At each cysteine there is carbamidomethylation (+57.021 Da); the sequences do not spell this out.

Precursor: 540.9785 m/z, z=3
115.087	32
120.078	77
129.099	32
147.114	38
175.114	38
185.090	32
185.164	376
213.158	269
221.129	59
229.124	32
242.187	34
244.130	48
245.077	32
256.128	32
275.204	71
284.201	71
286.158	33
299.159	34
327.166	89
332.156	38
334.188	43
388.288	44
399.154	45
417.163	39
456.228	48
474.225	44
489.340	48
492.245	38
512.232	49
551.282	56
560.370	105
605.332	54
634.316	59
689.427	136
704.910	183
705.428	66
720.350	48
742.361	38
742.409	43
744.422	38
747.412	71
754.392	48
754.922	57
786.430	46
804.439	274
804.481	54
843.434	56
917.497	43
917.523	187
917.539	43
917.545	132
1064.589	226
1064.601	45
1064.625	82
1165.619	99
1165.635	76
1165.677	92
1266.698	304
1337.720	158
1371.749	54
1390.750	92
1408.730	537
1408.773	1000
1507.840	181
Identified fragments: 147.114 y_1; 275.204 y_2; 388.288 y_3; 489.340 y_4; 560.370 y_5; 689.427 y_6; 804.439 y_7; 917.523 y_8; 1064.601 y_9; 1165.635 y_10; 1266.698 y_11; 1337.720 y_12; 1408.773 y_13; 1507.840 y_14; 213.158 b_2; 284.201 b_3; 786.430 y_7-18; 1390.750 y_13-18; 185.164 a_2; 242.187 int IK; 244.130 int AAT; 245.077 int DE; 417.163 int DEAT; 120.078 immonium F
Top candidate: LVAATTFLDEATIKK (confidence 0.99)
Calculated monoisotopic mass: 1619.9134 Da | Precursor error: +0.2 ppm | Matched intensity: 56% | Bonds covered: 14 of 14 | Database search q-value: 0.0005 | Precursor neutral mass: 1619.914 Da | Order not fixed by the main ion series: none

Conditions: Digestion: trypsin. Spectra were acquired on TripleTOF 5600.